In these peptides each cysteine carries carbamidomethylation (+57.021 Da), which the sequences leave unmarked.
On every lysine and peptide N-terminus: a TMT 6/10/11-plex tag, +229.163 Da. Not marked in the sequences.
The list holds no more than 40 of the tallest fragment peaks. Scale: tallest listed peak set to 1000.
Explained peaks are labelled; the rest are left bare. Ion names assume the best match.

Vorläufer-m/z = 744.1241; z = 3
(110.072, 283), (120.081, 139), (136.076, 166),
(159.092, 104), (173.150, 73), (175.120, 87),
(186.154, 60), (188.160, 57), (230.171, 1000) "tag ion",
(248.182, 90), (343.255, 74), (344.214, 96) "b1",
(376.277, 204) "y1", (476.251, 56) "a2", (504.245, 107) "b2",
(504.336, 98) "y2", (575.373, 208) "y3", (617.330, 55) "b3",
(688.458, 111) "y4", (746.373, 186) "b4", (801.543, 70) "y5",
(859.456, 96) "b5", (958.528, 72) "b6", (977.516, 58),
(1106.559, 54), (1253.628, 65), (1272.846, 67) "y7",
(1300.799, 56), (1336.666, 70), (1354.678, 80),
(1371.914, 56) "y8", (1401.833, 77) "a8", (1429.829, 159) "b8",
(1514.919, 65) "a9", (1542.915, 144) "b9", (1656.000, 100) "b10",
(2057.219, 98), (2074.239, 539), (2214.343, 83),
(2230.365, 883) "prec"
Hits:
#1 NCIEIVNKLIAQK, secure, 99%
Mods: only the fixed ones | Elemental formula: C91[13C]12H179N22[15N]3O26S | Monoisotopic mass: 2229.3487 Da | Explained intensity: 64% | Bonds covered: 11 of 12 | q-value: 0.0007 | Stretches of unproven order: N7-K8

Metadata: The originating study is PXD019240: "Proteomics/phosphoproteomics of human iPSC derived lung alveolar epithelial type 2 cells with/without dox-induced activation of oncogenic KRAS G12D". This one is from Homo sapiens. Recorded for this sample: strain: iPSC line with NKX2-1 GFP and SFTPC tdTomato reporters; material: iPSC-derived alveolar epithelial type 2 cells; genotype: doxycycline-inducible KRAS G12D in AAVS1; extract: whole proteome; tmt mix: doxycycline vs vehicle. Peptides were produced with trypsin as the protease. Recorded on Q Exactive HF-X. Peaks come from MaxQuant's processed lists, in which most multiply charged fragments are given as 1+.